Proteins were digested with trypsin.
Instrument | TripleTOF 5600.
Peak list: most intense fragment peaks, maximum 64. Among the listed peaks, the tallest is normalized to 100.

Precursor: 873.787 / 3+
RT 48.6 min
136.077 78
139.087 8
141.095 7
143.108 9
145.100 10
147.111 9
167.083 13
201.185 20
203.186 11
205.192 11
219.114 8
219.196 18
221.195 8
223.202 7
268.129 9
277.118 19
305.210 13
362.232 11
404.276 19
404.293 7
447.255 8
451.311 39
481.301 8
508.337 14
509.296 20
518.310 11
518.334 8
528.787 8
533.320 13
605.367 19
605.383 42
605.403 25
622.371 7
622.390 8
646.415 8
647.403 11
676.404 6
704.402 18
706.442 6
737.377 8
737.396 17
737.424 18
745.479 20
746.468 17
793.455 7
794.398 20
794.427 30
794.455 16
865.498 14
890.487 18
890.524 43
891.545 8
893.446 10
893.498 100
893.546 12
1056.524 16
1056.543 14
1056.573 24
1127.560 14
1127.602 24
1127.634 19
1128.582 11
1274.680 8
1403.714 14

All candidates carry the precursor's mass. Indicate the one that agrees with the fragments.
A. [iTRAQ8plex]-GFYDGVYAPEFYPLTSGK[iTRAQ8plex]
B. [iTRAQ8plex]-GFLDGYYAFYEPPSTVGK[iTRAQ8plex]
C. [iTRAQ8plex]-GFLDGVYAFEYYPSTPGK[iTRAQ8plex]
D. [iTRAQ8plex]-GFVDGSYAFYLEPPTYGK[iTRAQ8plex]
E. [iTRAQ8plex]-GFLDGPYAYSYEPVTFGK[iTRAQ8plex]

C, namely [iTRAQ8plex]-GFLDGVYAFEYYPSTPGK[iTRAQ8plex]. Matched b and y ions by option: 4 for A, 7 for B, 15 for C, 4 for D and 7 for E.

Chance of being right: 99%
Explained peaks:
  136.077 Imm-Y
  219.114 AF internal
  277.118 FE internal
  305.210 tag ion
  362.232 b(1)
  451.311 y(1)
  481.301 a(2)
  508.337 y(2)
  509.296 b(2)
  605.383 y(3)
  622.390 b(3)
  706.442 y(4)
  737.424 b(4)
  794.427 b(5)
  890.524 y(6)
  893.498 b(6)
  1056.573 b(7)
  1127.602 b(8)
  1274.680 b(9)
  1403.714 b(10)